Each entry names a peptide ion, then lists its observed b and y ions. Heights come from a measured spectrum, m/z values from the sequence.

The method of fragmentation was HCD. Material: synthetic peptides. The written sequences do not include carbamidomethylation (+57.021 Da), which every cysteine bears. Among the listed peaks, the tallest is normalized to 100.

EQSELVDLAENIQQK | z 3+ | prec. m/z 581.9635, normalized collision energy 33
* 759.40/100 y6
* 830.44/95 y7
* 630.36/73 y5
* 801.36/58 b7
* 587.27/48 b5
* 147.11/43 y1
* 403.23/29 y3
* 275.17/28 y2
* 516.31/25 y4
* 1058.55/25 y9
* 474.18/19 b4
* 943.52/17 y8
* 345.14/15 b3
* 258.11/14 b2
* 686.34/13 b6

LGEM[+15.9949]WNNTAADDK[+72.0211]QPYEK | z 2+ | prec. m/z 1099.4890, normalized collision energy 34
* 536.27/100 y4
* 1165.54/17 y9
* 276.16/14 y2
* 1236.57/14 y10
* 300.16/11 b3
* 439.22/10 y3
* 1337.62/10 y11
* 979.47/9 y7
* 633.27/9 b5
* 447.19/8 b4
* 864.45/7 y6

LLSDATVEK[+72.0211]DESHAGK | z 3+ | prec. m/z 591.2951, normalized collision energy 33
* 1072.49/100 y9
* 943.45/52 y8
* 743.33/49 y7
* 1171.56/43 y10
* 227.18/36 b2
* 275.17/31 y3
* 628.30/24 y6
* 773.35/23 y14^2
* 499.26/22 y5
* 412.23/20 y4
* 204.13/19 y2
* 147.11/19 y1
* 1272.61/17 y11
* 636.81/16 y11^2
* 1273.62/13 b11
* 672.33/12 y12^2
* 586.28/12 y10^2
* 637.31/9 b11^2
* 536.75/7 y9^2
* 472.23/6 y8^2
* 729.84/6 y13^2
* 500.27/5 b5
* 429.23/4 b4
* 829.90/4 y15^2
* 314.21/4 b3
* 601.32/2 b6
* 1545.70/1 y14
* 1458.67/1 y13
* 372.17/1 y7^2
* 250.13/1 y5^2

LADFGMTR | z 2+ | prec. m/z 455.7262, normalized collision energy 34
* 175.12/100 y1
* 611.30/86 y5
* 726.32/71 y6
* 464.23/48 y4
* 185.13/44 b2
* 407.21/10 y3
* 276.17/6 y2

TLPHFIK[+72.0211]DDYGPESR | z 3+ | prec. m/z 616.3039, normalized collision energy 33
* 545.27/100 y5
* 708.33/48 y6
* 488.25/48 y4
* 262.15/30 y2
* 938.39/28 y8
* 1398.65/25 y11
* 215.14/24 b2
* 816.89/21 y13^2
* 244.63/21 y4^2
* 823.36/20 y7
* 175.12/17 y1
* 1251.59/16 y10
* 1139.57/16 b9
* 1138.50/14 y9
* 768.36/14 y12^2
* 391.19/11 y3
* 596.32/11 b5
* 709.40/10 b6
* 273.14/6 y5^2
* 449.25/4 b4
* 1024.55/4 b8
* 909.52/4 b7
* 354.67/3 y6^2
* 569.75/1 y9^2
* 455.26/1 b7^2
* 1302.64/1 b10

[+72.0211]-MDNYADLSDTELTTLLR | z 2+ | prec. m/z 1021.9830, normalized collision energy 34
* 1148.62/100 y10
* 1447.76/69 y13
* 1376.73/59 y12
* 1261.70/45 y11
* 1061.58/33 y9
* 946.56/33 y8
* 288.20/26 y2
* 175.12/26 y1
* 603.38/24 y5
* 502.33/19 y4
* 716.47/18 y6
* 1610.83/11 y14
* 401.29/11 y3
* 845.51/10 y7

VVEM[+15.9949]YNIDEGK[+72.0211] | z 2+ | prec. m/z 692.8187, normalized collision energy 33
* 199.14/100 b2
* 1186.49/72 y9
* 276.16/71 y2
* 593.75/42 y9^2
* 475.22/15 b4
* 643.28/14 y10^2
* 328.19/14 b3

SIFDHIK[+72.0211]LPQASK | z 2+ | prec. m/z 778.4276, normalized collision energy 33
* 530.29/100 y5
* 1026.56/81 b8
* 913.48/68 b7
* 234.14/64 y2
* 305.18/55 y3
* 600.28/50 b5
* 713.36/45 b6
* 843.49/41 y7
* 147.11/39 y1
* 643.38/28 y6
* 547.32/26 y9^2
* 956.58/25 y8
* 201.12/22 b2
* 678.37/19 y11^2
* 1093.64/15 y9
* 1208.66/10 y10
* 604.84/7 y10^2
* 1251.67/7 b10
* 348.19/7 b3
* 1355.73/6 y11
* 457.24/6 b7^2
* 661.86/5 b11^2
* 433.24/4 y4
* 562.31/4 b9^2
* 513.78/4 b8^2
* 626.34/3 b10^2